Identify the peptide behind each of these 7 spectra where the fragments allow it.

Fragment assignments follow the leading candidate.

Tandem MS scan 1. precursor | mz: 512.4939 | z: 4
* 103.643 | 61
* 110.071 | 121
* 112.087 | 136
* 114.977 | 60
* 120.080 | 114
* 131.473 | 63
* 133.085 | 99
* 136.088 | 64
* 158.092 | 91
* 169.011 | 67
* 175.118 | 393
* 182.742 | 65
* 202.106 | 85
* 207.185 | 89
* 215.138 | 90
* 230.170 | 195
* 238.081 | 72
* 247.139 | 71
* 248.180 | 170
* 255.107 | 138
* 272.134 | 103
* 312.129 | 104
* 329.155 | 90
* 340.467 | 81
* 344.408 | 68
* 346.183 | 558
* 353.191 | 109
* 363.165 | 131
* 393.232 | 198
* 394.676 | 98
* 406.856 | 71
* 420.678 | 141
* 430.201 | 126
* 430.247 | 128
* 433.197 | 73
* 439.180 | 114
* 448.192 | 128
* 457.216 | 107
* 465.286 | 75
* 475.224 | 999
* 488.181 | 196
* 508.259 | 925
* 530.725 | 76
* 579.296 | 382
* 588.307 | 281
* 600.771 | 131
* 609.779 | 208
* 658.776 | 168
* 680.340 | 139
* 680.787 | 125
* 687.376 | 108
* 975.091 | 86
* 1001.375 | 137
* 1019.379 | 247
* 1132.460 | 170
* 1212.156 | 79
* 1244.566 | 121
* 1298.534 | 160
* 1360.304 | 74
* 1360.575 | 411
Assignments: 175.118 = y1 +R | 346.183 = y3 +GN | 475.224 = y4 +E | 588.307 = y5 +I | 687.376 = y6 +V | 393.232 = b1 +[TMT6plex]-Y | 508.259 = b2 +D | 579.296 = b3 +A | 680.340 = b4 +T | 1019.379 = b7 +AD[Cation:Ca]D | 1132.460 = b8 +L | 1360.575 = b10 +ID | 158.092 = y1-NH3 | 272.134 = y2-NH3 | 329.155 = y3-NH3 | 457.216 = y4-H2O | 1001.375 = b7-H2O | 112.087 = immonium R-NH3 | 230.170 = cleaved tag
Top hit: [TMT6plex]-YDATADDLIDVIEGNR, carrying a calcium ion in place of two protons (+37.947 Da) at an undetermined site (90%)
Measured neutral mass: 2045.946 Da

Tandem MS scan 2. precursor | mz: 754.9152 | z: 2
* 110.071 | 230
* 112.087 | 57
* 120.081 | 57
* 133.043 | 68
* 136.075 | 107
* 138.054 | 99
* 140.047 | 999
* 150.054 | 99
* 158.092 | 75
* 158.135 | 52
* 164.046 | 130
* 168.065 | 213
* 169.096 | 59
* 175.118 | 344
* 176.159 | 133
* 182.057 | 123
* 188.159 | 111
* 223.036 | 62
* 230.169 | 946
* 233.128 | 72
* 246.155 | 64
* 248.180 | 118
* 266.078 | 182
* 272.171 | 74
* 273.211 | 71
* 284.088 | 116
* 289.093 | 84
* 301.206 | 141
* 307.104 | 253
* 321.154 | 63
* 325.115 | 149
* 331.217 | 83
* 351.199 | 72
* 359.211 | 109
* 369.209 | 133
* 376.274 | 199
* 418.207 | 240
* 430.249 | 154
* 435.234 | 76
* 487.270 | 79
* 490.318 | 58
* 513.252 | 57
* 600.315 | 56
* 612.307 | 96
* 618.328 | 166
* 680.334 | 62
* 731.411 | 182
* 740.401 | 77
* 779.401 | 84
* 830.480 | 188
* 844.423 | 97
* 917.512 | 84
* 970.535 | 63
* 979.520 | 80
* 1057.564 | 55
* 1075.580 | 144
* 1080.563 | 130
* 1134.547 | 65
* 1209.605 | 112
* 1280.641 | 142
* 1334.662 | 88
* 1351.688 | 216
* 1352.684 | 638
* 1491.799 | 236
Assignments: 376.274 = y1 +K[TMT6plex] | 490.318 = y2 +N | 359.211 = b1 +[TMT6plex]-E | 487.270 = b2 +Q | 331.217 = a1 | 230.169 = cleaved tag
Top hit: [TMT6plex]-EQAESLMNK[TMT6plex] at M+1 (45%)
Measured neutral mass: 1507.816 Da (M+1 peak)

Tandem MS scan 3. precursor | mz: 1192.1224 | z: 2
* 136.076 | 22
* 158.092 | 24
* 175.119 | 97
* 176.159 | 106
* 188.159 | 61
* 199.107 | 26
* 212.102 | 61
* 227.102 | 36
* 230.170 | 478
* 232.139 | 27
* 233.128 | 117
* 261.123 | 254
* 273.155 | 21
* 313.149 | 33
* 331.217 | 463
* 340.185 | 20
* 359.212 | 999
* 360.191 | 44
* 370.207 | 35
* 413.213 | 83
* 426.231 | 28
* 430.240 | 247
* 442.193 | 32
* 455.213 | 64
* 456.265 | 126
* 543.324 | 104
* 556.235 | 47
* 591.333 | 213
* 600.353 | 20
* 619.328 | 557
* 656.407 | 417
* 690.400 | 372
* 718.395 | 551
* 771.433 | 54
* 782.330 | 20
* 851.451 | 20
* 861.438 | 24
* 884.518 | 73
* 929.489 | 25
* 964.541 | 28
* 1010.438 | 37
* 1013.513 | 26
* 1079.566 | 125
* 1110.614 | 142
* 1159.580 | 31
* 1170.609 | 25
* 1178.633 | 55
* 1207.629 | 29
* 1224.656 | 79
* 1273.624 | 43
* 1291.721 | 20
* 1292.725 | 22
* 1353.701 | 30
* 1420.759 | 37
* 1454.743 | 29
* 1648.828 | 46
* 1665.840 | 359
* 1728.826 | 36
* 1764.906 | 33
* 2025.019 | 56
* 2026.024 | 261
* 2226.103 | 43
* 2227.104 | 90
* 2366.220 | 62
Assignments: 175.119 = y1 +R | 232.139 = y2 +G | 430.240 = y4 +PT | 543.324 = y5 +L | 656.407 = y6 +I | 771.433 = y7 +D | 884.518 = y8 +L | 1110.614 = y10 +PE | 1224.656 = y11 +N | 1353.701 = y12 +E | 1454.743 = y13 +T | 1665.840 = y15 +PN | 1764.906 = y16 +V | 2025.019 = y18 +PY | 359.212 = b1 +[TMT6plex]-E | 456.265 = b2 +P | 619.328 = b3 +Y | 718.395 = b4 +V | 929.489 = b6 +PN | 1159.580 = b8 +TE | 1273.624 = b9 +N | 158.092 = y1-NH3 | 413.213 = y4-NH3 | 1207.629 = y11-NH3 | 1648.828 = y15-NH3 | 1013.513 = b7-NH3 | 331.217 = a1 | 591.333 = a3 | 690.400 = a4 | 199.107 = internal PT | 212.102 = internal PN | 227.102 = internal PE | 233.128 = internal PY-CO | 261.123 = internal PY | 313.149 = internal PNT | 340.185 = internal PEL | 360.191 = internal PYV | 442.193 = internal PNTE | 455.213 = internal PELD | 556.235 = internal PNTEN | 136.076 = immonium Y | 230.170 = cleaved tag
Top hit: [TMT6plex]-EPYVPNTENPELDILPTGR (99%)
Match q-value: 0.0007
Measured neutral mass: 2382.230 Da

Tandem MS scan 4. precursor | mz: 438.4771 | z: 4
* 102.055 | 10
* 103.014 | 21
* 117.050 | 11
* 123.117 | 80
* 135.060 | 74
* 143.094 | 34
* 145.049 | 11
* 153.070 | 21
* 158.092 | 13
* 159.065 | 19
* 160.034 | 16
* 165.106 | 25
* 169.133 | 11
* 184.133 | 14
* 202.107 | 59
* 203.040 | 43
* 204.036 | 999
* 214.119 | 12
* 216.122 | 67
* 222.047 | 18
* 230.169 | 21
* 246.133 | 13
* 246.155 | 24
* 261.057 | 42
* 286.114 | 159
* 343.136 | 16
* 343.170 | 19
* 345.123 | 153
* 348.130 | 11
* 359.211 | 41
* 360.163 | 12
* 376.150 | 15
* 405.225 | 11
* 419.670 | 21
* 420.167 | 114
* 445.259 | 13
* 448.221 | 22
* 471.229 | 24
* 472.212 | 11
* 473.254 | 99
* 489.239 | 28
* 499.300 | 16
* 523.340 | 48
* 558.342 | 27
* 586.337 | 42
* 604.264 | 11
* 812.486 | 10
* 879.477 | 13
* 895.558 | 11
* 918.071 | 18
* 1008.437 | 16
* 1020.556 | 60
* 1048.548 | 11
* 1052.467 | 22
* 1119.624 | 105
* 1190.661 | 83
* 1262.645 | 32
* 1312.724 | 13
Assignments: nothing assigned
Top hit: no peptide assigned
Measured neutral mass: 1749.879 Da

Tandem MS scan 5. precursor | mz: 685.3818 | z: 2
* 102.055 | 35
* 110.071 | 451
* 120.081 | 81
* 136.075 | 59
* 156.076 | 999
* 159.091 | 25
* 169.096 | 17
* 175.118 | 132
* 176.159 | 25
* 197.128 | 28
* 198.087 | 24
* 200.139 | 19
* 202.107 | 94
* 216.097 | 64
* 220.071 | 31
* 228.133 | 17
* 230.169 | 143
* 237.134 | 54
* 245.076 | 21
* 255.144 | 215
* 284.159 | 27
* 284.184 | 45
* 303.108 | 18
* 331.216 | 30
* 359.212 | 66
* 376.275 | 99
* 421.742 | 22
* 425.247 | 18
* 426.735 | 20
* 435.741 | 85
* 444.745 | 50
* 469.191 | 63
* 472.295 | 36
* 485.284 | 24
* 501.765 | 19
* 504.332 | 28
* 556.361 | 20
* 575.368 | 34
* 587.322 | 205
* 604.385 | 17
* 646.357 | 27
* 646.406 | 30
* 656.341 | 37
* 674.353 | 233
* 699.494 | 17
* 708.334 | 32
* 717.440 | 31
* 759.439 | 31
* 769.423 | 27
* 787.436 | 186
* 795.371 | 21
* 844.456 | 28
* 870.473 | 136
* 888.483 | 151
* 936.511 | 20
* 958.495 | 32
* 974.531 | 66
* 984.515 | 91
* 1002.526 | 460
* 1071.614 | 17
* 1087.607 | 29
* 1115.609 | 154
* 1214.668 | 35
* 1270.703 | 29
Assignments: 156.076 = y1 +H | 255.144 = y2 +V | 359.212 = b1 +[TMT6plex]-E | 472.295 = b2 +L | 587.322 = b3 +D | 674.353 = b4 +S | 787.436 = b5 +L | 888.483 = b6 +T | 1002.526 = b7 +N | 1115.609 = b8 +I | 1214.668 = b9 +V | 237.134 = y2-H2O | 656.341 = b4-H2O | 769.423 = b5-H2O | 870.473 = b6-H2O | 984.515 = b7-H2O | 331.216 = a1 | 646.357 = a4 | 759.439 = a5 | 974.531 = a7 | 198.087 = internal TN-H2O | 200.139 = internal NI-CO | 216.097 = internal TN | 228.133 = internal NI | 102.055 = immonium E | 110.071 = immonium H | 230.169 = cleaved tag
Top hit: [TMT6plex]-ELDSLTNIVH (99%)
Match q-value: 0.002
Measured neutral mass: 1368.749 Da

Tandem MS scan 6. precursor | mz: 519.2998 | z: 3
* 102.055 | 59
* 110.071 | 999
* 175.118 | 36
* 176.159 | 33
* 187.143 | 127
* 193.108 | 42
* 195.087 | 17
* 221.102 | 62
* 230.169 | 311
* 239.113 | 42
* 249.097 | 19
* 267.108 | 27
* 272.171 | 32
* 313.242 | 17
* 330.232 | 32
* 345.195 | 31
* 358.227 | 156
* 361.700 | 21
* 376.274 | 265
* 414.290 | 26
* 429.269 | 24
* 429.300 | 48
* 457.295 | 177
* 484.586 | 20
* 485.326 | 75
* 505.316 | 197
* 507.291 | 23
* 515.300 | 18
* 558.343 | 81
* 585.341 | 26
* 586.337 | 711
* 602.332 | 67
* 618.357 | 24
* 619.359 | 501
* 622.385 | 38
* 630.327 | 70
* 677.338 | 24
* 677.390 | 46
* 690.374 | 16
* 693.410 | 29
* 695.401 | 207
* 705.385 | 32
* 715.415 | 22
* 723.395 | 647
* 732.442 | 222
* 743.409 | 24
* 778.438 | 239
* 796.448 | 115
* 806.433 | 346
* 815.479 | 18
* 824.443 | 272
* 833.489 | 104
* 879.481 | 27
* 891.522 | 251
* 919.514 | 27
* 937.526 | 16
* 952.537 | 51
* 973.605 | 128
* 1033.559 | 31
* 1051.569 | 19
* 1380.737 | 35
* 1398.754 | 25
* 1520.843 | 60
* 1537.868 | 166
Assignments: 376.274 = y1 +K[TMT6plex] | 505.316 = y2 +Q[Deamidated] | 619.359 = y4 +GG | 732.442 = y5 +L | 358.227 = b2 +[TMT6plex]-AG | 824.443 = b8 | 937.526 = b9 +L | 1051.569 = b11 +GG | 602.332 = y4-NH3 | 715.415 = y5-NH3 | 806.433 = b8-H2O | 919.514 = b9-H2O | 1033.559 = b11-H2O | 330.232 = a2 | 796.448 = a8 | 778.438 = precursor++ | 230.169 = cleaved tag
Top hit: [TMT6plex]-AGAPGSPGLGGQ[Deamidated]K[TMT6plex] (99%)
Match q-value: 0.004
Measured neutral mass: 1554.878 Da

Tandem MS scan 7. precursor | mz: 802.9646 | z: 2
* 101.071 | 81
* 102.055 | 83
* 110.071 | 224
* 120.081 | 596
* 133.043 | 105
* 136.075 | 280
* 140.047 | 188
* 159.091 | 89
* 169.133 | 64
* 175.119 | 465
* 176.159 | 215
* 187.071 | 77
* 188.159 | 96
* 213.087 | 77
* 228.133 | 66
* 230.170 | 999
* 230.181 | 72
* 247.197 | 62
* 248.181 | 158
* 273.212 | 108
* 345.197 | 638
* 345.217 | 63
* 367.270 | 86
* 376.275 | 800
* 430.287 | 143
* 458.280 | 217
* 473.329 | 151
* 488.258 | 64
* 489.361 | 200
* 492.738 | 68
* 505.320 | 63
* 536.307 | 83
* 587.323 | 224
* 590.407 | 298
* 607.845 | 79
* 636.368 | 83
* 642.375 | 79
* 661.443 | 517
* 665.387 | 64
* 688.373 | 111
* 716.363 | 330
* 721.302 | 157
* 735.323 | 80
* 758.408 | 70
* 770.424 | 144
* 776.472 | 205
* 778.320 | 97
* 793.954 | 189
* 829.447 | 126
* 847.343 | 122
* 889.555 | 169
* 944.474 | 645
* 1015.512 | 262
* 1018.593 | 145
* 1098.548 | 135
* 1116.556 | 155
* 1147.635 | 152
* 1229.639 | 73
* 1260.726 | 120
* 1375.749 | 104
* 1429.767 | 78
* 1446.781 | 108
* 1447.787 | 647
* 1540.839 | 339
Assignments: 376.275 = y1 +K[TMT6plex] | 489.361 = y2 +L | 590.407 = y3 +T | 661.443 = y4 +A | 776.472 = y5 +D | 889.555 = y6 +L | 1018.593 = y7 +E | 1147.635 = y8 +E | 1260.726 = y9 +I | 345.197 = b1 +[TMT6plex]-D | 458.280 = b2 +I | 587.323 = b3 +E | 716.363 = b4 +E | 829.447 = b5 +L | 944.474 = b6 +D | 1015.512 = b7 +A | 1116.556 = b8 +T | 1229.639 = b9 +L | 1098.548 = b8-H2O | 430.287 = a2 | 688.373 = a4 | 793.954 = precursor-H2O++ | 187.071 = internal DA | 102.055 = immonium E | 230.170 = cleaved tag
Top hit: [TMT6plex]-DIEELDATLK[TMT6plex] (99%)
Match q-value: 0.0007
Measured neutral mass: 1603.915 Da

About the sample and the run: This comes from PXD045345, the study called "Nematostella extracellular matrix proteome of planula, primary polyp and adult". The sample is from Nematostella vectensis. Peptides were produced with trypsin as the protease. Mass spectrometer used: Q Exactive.